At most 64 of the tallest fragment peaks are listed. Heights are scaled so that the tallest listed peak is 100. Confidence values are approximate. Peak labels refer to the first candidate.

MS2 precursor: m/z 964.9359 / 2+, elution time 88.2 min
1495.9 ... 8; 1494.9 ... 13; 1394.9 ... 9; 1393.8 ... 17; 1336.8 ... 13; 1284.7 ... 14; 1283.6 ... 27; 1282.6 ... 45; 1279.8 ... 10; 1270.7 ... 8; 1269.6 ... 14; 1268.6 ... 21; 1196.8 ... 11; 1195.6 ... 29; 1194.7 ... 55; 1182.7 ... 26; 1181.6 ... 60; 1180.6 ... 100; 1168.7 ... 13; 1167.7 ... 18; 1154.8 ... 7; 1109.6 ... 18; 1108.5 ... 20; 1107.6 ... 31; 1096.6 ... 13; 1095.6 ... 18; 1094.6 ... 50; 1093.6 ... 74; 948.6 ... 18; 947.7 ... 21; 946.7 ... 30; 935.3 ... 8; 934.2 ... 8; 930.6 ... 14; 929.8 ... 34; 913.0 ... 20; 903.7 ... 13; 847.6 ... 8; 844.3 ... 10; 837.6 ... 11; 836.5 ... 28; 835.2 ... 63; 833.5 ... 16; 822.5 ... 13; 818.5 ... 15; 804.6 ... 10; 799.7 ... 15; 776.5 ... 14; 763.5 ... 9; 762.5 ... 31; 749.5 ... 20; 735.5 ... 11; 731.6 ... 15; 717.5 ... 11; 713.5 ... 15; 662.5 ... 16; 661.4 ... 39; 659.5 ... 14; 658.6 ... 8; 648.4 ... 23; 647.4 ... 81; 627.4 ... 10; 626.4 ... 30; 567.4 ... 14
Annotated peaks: [(647.4, "y5"), (648.4, "y5 13C"), (749.5, "b7"), (762.5, "y6"), (763.5, "y6 13C"), (818.5, "b8-H2O"), (833.5, "y7"), (835.2, "y15^2"), (836.5, "b8"), (837.6, "b8 13C"), (1093.6, "y9"), (1094.6, "y9 13C"), (1167.7, "b11"), (1168.7, "b11 13C"), (1180.6, "y10"), (1181.6, "y10 13C"), (1279.8, "y11"), (1282.6, "b12"), (1283.6, "b12 13C"), (1336.8, "y12"), (1393.8, "y13"), (1394.9, "y13 13C"), (1494.9, "y14"), (1495.9, "y14 13C")]
Sequences that fit:
- FLC(pam)TGGVSPYADPNTC(cam)R (leaning)
Measured neutral mass: 1927.857 Da

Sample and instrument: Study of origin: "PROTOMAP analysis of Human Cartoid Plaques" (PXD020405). Organism(s): Homo sapiens. The digesting enzyme was trypsin. Fragment ions were generated by CID. The fragment scans are low resolution (about ±0.5 m/z).